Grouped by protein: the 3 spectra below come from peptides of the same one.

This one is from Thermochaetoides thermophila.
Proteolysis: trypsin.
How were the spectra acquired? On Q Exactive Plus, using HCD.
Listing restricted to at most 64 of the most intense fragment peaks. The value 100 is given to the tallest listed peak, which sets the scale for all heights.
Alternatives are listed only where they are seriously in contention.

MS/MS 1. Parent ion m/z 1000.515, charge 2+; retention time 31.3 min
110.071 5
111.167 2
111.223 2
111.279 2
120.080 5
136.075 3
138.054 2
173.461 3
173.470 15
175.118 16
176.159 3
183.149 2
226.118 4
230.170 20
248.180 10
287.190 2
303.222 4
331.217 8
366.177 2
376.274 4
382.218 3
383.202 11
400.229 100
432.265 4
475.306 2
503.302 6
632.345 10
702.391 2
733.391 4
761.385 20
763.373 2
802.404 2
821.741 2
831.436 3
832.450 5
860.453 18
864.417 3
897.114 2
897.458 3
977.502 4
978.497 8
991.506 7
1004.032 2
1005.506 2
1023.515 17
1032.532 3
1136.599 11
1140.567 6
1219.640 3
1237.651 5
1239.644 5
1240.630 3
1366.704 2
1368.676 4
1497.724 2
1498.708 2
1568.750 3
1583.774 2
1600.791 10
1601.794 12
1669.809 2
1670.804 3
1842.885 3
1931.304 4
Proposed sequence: [+229.1629]-TTAEEVYLTFTDPQR
Confidence: 90%
Marked peaks:
- 120.080: Imm-F
- 136.075: Imm-Y
- 175.118: y1
- 226.118: internal PQ
- 230.170: whole tag
- 303.222: a1
- 331.217: b1
- 382.218: y3-H2O
- 383.202: y3-NH3
- 400.229: y3
- 432.265: b2
- 475.306: a3
- 503.302: b3
- 632.345: b4
- 733.391: a5
- 761.385: b5
- 763.373: y6
- 860.453: b6
- 864.417: y7
- 977.502: y8
- 991.506: p-H2O 2+
- 1005.506: b7-H2O
- 1023.515: b7
- 1136.599: b8
- 1140.567: y9
- 1219.640: b9-H2O
- 1237.651: b9
- 1239.644: y10
- 1366.704: b10-H2O
- 1368.676: y11
- 1497.724: y12
- 1568.750: y13
- 1600.791: b12
- 1601.794: b12 M+1
- 1669.809: y14
- 1670.804: y14 M+1

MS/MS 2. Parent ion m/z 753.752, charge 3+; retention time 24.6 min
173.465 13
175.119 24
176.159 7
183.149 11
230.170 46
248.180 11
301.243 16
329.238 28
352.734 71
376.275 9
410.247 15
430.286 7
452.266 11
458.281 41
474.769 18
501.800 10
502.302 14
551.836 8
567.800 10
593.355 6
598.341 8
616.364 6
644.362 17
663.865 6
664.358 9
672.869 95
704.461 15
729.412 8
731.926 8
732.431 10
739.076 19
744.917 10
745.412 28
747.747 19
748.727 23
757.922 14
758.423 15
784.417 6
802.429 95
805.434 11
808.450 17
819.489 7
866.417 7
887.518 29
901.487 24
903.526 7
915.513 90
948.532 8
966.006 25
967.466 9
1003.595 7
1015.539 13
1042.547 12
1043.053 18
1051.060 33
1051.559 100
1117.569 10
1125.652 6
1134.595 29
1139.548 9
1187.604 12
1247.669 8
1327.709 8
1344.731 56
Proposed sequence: [+229.1629]-VEWTGIPIGEEDATK[+229.1629]R
Confidence: 99%
Marked peaks:
- 175.119: y1
- 230.170: whole tag
- 301.243: a1
- 329.238: b1
- 352.734: y4 2+
- 410.247: y5 2+
- 430.286: a2
- 458.281: b2
- 474.769: y6 2+
- 567.800: y8 2+
- 616.364: a3
- 644.362: b3
- 663.865: y10-H2O 2+
- 664.358: y10-NH3 2+
- 672.869: y10 2+
- 704.461: y4
- 729.412: y11 2+
- 745.412: b4
- 747.747: p-H2O 3+
- 757.922: y12 2+
- 758.423: y12 2+ M+1
- 784.417: b5-H2O
- 802.429: b5
- 808.450: y13 2+
- 819.489: y5
- 887.518: a6
- 901.487: y14 2+
- 915.513: b6
- 948.532: y6
- 966.006: y15 2+
- 1117.569: y8-NH3
- 1125.652: b8
- 1134.595: y8
- 1247.669: y9
- 1327.709: y10-NH3
- 1344.731: y10

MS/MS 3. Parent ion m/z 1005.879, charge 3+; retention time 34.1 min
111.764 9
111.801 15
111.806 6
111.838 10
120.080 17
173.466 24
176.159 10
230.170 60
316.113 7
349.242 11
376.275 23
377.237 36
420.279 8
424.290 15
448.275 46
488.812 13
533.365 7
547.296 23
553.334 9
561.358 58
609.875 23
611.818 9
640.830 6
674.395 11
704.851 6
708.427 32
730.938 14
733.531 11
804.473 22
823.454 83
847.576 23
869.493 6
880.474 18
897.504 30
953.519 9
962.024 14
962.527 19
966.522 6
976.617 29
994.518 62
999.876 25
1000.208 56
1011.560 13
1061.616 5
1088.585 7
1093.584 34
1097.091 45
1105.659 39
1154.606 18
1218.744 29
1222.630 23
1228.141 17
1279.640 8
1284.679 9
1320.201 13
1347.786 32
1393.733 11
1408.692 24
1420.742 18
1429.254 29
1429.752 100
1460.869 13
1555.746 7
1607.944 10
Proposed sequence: [+229.1629]-FALFDGNVEGEFLELEENK[+229.1629]K[+229.1629]
Confidence: 99%
Marked peaks:
- 120.080: Imm-F
- 230.170: whole tag
- 316.113: internal EGE
- 349.242: a1
- 376.275: y1
- 377.237: b1
- 420.279: a2
- 424.290: y3 2+
- 448.275: b2
- 488.812: y4 2+
- 533.365: a3
- 553.334: y5 2+
- 561.358: b3
- 609.875: y6 2+
- 674.395: y7 2+
- 708.427: b4
- 730.938: y8 2+
- 733.531: y2
- 804.473: y9 2+
- 823.454: b5
- 847.576: y3
- 880.474: b6
- 897.504: y11 2+
- 953.519: y12-NH3 2+
- 962.024: y12 2+
- 962.527: y12 2+ M+1
- 966.522: a7
- 976.617: y4
- 994.518: b7
- 999.876: p-H2O 3+
- 1000.208: p-NH3 3+
- 1011.560: y13 2+
- 1088.585: y15-NH3 2+
- 1093.584: b8
- 1097.091: y15 2+
- 1105.659: y5
- 1154.606: y16 2+
- 1218.744: y6
- 1222.630: b9
- 1228.141: y17 2+
- 1279.640: b10
- 1284.679: y18 2+
- 1320.201: y19 2+
- 1347.786: y7
- 1408.692: b11
- 1460.869: y8
- 1555.746: b12
- 1607.944: y9

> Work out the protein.
Putative chaperone binding protein (CTHT_0043630, G0S8W2, Chaetomium thermophilum).

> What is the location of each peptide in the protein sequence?
TTAEEVYLTFTDPQR (207-221), FALFDGNVEGEFLELEENKK (242-261), VEWTGIPIGEEDATKR (296-311).

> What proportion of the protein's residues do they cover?
The peptides cover 51 of the 654 residues, i.e. 8%.